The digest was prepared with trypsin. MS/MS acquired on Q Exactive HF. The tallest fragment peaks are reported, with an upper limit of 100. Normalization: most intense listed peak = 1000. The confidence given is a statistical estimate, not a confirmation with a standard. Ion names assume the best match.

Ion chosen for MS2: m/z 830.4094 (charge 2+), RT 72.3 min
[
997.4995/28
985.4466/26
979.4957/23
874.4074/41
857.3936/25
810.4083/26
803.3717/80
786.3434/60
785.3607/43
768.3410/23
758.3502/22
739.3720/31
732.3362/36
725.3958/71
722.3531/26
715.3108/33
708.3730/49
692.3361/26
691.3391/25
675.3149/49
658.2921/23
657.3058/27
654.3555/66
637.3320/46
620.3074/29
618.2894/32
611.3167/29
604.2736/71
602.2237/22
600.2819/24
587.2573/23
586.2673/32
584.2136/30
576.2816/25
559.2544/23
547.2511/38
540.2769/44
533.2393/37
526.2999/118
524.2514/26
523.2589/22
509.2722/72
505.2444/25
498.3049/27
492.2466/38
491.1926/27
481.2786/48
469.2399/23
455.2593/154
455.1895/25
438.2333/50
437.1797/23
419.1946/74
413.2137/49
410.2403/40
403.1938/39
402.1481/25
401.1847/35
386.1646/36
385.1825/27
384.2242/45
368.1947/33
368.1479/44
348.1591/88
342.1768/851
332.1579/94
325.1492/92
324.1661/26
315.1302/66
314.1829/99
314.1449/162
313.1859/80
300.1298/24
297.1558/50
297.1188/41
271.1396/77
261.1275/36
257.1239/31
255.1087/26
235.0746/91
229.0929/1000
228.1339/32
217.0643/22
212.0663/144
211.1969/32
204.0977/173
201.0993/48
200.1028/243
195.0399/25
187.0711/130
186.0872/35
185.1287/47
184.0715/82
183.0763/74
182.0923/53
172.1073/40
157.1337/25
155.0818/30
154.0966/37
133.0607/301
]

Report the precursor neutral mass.
1658.804 Da, calculated as (m/z − 1.00728) × 2.

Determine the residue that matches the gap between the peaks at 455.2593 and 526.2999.
It works out to 71.0406, which fits alanine (A) (residue mass 71.0371).

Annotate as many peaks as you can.
| m/z | ion |
|---|---|
| 133.0607 | y1 |
| 157.1337 | LA-CO internal |
| 172.1073 | AQ-CO internal |
| 185.1287 | LA internal |
| 186.0872 | y2-H2O |
| 187.0711 | y2-NH3 |
| 200.1028 | AQ internal |
| 201.0993 | a2 |
| 204.0977 | y2 |
| 212.0663 | b2-NH3 |
| 217.0643 | SM[Oxidation]-H2O internal |
| 228.1339 | NI internal |
| 229.0929 | b2 |
| 235.0746 | SM[Oxidation] internal |
| 257.1239 | QAG internal |
| 261.1275 | M[Oxidation]L internal |
| 271.1396 | AQA internal |
| 313.1859 | LAQ internal |
| 314.1449 | y3-H2O |
| 314.1829 | a3 |
| 315.1302 | y3-NH3 |
| 324.1661 | b3-H2O |
| 325.1492 | b3-NH3 |
| 332.1579 | y3 |
| 342.1768 | b3 |
| 348.1591 | SM[Oxidation]L internal |
| 384.2242 | LAQA internal |
| 385.1825 | y4-H2O |
| 386.1646 | y4-NH3 |
| 403.1938 | y4 |
| 419.1946 | SM[Oxidation]LA internal |
| 438.2333 | b4-NH3 |
| 455.2593 | b4 |
| 498.3049 | a5 |
| 509.2722 | b5-NH3 |
| 526.2999 | b5 |
| 637.3320 | b6-NH3 |
| 654.3555 | b6 |
| 708.3730 | b7-NH3 |
| 725.3958 | b7 |
| 732.3362 | y7-H2O |
| 979.4957 | b10-H2O |
| 997.4995 | b10 |

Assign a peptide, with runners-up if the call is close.
NNILAQAGQSM[Oxidation]LAQAN (confident)

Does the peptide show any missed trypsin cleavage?
Count: 0.